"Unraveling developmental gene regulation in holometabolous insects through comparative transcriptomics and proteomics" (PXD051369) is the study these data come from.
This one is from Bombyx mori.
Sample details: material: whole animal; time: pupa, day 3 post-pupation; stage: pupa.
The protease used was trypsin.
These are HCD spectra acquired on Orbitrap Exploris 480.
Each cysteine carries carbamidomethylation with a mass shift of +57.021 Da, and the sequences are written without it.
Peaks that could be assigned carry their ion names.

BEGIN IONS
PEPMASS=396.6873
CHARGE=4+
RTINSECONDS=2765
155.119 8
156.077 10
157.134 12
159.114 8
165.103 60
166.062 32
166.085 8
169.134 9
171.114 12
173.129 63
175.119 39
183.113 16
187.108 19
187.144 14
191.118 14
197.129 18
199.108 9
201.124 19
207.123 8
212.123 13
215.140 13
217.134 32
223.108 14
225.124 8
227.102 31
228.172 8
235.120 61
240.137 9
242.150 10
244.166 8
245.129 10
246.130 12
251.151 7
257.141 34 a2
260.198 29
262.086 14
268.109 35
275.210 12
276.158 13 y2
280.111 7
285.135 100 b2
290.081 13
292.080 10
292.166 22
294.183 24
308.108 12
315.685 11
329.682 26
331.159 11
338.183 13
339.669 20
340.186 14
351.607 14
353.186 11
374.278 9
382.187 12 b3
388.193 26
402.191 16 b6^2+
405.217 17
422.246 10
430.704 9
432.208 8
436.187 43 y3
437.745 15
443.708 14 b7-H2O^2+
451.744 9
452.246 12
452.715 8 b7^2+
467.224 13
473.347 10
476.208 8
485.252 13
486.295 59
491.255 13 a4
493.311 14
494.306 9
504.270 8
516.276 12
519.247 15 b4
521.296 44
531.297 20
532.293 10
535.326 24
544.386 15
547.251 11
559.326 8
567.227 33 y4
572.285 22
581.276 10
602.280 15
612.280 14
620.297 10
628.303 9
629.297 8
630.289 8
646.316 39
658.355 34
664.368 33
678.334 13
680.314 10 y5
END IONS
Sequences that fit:
1) FHPHFHTLMCEK (confidence 0.99)
Modifications: only the fixed ones | Precursor error: +1.7 ppm | Share of listed intensity explained: 17% | Cleavages seen: 8 of 11 | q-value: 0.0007 | Residues the ladder does not order: F1-H2, F5-H6, E11-K12
Looks chimeric with: TPNYAVAVVKK [z=3] - 199.108 b2, 275.210 y2, 374.278 y3, 473.347 y4, 544.386 y5, 547.251 b5, 646.316 b6